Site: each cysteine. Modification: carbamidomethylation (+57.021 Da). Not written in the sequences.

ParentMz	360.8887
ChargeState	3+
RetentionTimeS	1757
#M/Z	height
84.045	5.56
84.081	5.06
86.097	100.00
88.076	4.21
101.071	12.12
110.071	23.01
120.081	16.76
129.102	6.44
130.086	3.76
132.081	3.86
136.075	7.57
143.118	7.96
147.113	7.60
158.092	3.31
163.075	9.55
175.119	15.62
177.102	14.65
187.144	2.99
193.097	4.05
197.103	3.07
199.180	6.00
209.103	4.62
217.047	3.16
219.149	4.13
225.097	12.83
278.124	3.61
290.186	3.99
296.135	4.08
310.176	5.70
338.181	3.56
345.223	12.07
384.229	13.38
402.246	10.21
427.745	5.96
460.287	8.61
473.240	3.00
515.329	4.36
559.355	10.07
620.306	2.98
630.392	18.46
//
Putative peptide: ILSHAVALTR
Est. probability: 99%
Elemental formula: C48H85N15O13 | Calculated monoisotopic mass: 1079.6451 Da | Precursor error: -0.8 ppm | Backbone bonds with an ion: 6 of 9 | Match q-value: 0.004 | Observed mass: 1079.644 Da
Ions assigned:
  86.097 Imm-L/I
  110.071 Imm-H
  630.392 y6
  175.119 y1
  384.229 y7^2
  225.097 int. SH
  559.355 y5
  460.287 y4
  199.180 a2
  427.745 y8^2
  209.103 int. HA
  296.135 int. SHA
  278.124 int. SHA-H2O
  338.181 int. LSH
  158.092 y1-NH3
  197.103 int. SH-CO

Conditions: Sample details: material: liver. The protease used was trypsin. Fragmentation by HCD.